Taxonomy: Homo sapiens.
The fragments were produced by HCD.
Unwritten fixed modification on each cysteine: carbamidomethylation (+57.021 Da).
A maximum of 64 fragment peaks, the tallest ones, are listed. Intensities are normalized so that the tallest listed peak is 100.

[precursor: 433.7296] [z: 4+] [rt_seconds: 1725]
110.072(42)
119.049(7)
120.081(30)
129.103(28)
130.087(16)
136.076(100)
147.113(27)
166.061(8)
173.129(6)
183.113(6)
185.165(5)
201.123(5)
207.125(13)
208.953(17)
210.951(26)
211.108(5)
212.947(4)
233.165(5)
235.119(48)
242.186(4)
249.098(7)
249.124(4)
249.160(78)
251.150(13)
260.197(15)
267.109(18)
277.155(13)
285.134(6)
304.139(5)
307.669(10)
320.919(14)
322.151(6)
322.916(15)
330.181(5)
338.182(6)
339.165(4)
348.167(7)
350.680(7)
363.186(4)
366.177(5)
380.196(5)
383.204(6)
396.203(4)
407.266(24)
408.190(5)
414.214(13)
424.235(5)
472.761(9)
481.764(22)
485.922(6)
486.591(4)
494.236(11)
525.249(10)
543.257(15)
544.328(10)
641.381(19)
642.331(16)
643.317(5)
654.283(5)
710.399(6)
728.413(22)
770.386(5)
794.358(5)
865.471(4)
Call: YLHEVQPHSPHFLK
Confidence in the match: almost certain
Mods: none; Molecular formula: C82H118N22O20; Calculated mass: 1730.8893 Da; Explained intensity: 78%; Bonds covered: 12 of 13; Protein: KN motif and ankyrin repeat domain-containing protein 4 (KANK4, Q5T7N3); Protein positions: 801-814; Species: Homo sapiens; Neutral mass: 1730.889 Da
Fragment assignments: 147.113 is y1; 260.197 is y2; 407.266 is y3; 544.328 is y4; 641.381 is y5; 728.413 is y6; 865.471 is y7; 481.764 is y8^2+; 485.922 is y12^3+; 277.155 is b2; 414.214 is b3; 543.257 is b4; 642.331 is b5; 770.386 is b6; 129.103 is y1-H2O; 130.087 is y1-NH3; 242.186 is y2-H2O; 710.399 is y6-H2O; 424.235 is y7-H2O^2+; 472.761 is y8-H2O^2+; 396.203 is b3-H2O; 525.249 is b4-H2O; 494.236 is b8-NH3^2+; 249.160 is a2; 207.125 is internal-PH-CO; 235.119 is internal-PH; 249.098 is internal-HE-H2O; 251.150 is internal-LH; 267.109 is internal-HE; 285.134 is internal-HF; 304.139 is internal-PHS-H2O; 322.151 is internal-PHS; 348.167 is internal-HEV-H2O; 366.177 is internal-HEV; 380.196 is internal-LHE; 110.072 is immonium H; 120.081 is immonium F; 136.076 is immonium Y